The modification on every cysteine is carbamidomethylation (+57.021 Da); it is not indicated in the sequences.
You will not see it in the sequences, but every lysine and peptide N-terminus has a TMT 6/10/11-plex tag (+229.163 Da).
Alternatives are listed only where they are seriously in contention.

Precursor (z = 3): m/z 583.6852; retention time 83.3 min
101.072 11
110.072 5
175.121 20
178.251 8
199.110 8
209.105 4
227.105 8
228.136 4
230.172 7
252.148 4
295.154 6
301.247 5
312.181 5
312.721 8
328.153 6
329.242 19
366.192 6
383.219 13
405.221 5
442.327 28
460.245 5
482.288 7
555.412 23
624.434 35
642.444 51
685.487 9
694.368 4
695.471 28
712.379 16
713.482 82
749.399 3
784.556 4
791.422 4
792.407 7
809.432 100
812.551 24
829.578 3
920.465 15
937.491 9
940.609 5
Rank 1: VILSAVQPETVAHR
Reliability: almost certain, 99%
Modified residues: only the fixed ones; Chemical formula: C75[13C]4H134N21[15N]O22; Error: +10.9 ppm; Share of listed intensity explained: 96%; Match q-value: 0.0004; Termini: one end was not made by the enzyme; Order not shown by the fragments: E9-T10
Peak identities: 809.432 is y(7) | 713.482 is b(5) | 642.444 is b(4) | 624.434 is b(4)-H2O | 442.327 is b(2) | 695.471 is b(5)-H2O | 812.551 is b(6) | 555.412 is b(3) | 175.121 is y(1) | 329.242 is b(1) | 712.379 is y(6) | 920.465 is y(8)-NH3 | 383.219 is y(3) | 101.072 is immonium Q | 685.487 is a(5) | 937.491 is y(8) | 227.105 is internal PE | 199.110 is internal PE-CO | 230.172 is whole tag | 792.407 is y(7)-NH3 | 482.288 is y(4) | 328.153 is internal PET | 295.154 is y(2)-NH3 | 366.192 is y(3)-NH3 | 312.181 is y(2) | 301.247 is a(1) | 940.609 is b(7) | 110.072 is immonium H | 405.221 is y(7)²⁺ | 460.245 is y(8)-H2O²⁺ | 209.105 is internal AH | 791.422 is y(7)-H2O | 694.368 is y(6)-H2O | 784.556 is a(6) | 228.136 is internal VQ

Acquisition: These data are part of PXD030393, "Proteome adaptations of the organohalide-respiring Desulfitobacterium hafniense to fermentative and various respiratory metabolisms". Derived from Desulfitobacterium hafniense DCB-2. Sample details: strain: DCB-2; material: cells; extract: OFF-Gel peptide fraction; fraction: 10. Protein cleavage by trypsin. Instrument: Orbitrap Fusion Lumos; fragmentation: HCD.